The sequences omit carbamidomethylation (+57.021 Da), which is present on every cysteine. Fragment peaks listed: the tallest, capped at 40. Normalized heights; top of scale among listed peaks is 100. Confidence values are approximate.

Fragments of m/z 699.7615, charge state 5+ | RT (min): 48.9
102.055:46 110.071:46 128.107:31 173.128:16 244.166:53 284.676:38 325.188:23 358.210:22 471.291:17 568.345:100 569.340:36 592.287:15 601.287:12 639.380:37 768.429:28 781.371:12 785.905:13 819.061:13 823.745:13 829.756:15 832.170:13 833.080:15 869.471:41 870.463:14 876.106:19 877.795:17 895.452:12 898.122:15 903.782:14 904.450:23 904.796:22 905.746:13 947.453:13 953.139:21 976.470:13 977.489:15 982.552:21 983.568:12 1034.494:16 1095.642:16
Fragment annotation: 244.17 [y2+]; 358.21 [y3+]; 471.29 [y4+]; 568.35 [y5+]; 284.68 [y5++]; 639.38 [y6+]; 768.43 [y7+]; 869.47 [y8+]; 982.55 [y9+]; 1095.64 [y10+]; 877.80 [y23+++]; 876.11 [b21+++]; 976.47 [b24+++]; 895.45 [b14-NH3++]; 128.11 [a1+]; 325.19 [int PLN]; 102.06 [imm. E]; 110.07 [imm. H]
Candidate sequences: {"[+42.0106]-IWHHTFYNELRVAPEEHPTLLTEAPLNPK": "probable"}
Molecular formula: C162H240N42O45
Theoretical neutral mass: 3493.7783 Da
Mass error: -2.0 ppm
Intensity explained: 62%
Cleavages seen: 10 of 28
Measured neutral mass: 3493.771 Da

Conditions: The biological material was derived from Homo sapiens. The digest was prepared with trypsin. Fragmentation was carried out by HCD.